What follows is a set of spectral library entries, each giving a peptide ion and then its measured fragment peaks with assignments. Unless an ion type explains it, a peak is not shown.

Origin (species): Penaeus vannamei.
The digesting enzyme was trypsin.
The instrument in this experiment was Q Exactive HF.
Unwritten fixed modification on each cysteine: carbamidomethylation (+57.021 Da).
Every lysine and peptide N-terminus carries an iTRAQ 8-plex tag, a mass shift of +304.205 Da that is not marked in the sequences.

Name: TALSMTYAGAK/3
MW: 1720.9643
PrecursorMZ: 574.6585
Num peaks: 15
104.053 13 immonium M
136.076 100 immonium Y
406.256 6 b1
451.313 41 y1
522.353 10 y2
579.372 41 y3
590.377 22 b3
650.410 19 y4
659.401 15 b4-H2O
677.410 19 b4
808.448 10 b5
813.477 5 y5
891.486 24 b6-H2O
897.493 4 y6-NH3
909.497 9 b6
Probability correct: 99%